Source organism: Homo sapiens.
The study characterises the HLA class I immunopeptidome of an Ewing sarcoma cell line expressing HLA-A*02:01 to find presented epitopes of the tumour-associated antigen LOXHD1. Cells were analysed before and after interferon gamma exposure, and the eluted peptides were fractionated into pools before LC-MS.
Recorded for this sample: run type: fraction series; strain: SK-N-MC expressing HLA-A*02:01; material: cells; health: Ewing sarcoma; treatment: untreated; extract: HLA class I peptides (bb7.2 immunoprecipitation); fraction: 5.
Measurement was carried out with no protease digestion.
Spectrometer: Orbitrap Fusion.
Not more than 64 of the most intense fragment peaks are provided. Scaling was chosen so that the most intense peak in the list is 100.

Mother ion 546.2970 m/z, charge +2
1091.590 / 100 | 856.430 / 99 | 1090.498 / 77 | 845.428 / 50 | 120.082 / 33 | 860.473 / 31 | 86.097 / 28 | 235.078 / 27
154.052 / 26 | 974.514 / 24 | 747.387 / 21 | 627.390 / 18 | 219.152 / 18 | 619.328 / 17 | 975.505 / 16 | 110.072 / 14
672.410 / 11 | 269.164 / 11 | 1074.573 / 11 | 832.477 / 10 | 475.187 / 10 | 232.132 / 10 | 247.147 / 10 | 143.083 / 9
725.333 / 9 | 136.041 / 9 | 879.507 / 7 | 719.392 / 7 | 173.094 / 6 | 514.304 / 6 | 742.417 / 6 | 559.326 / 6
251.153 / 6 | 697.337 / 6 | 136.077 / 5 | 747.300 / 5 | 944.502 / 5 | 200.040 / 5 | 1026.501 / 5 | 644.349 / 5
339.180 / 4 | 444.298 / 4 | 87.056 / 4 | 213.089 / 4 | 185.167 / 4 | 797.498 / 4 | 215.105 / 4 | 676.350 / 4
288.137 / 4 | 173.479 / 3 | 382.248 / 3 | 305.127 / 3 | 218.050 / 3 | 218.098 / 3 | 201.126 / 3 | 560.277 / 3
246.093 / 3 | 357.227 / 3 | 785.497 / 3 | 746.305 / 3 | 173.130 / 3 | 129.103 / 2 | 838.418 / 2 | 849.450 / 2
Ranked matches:
1. SLRFDGALNV (99%)
Modified residues: none; Formula: C48H78N14O15; Error: +2.1 ppm; Bonds covered: 7 of 9; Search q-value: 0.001; Measured neutral mass: 1090.579 Da
Interpreted peaks: 86.10 imm(L/I); 87.06 imm(N); 120.08 imm(F); 173.13 a2+; 201.13 b2+; 215.11 y2-NH3+; 232.13 y2+; 357.23 b3+; 619.33 b5+; 676.35 b6+; 719.39 a7+; 747.39 b7+; 832.48 a8+; 860.47 b8+; 974.51 b9+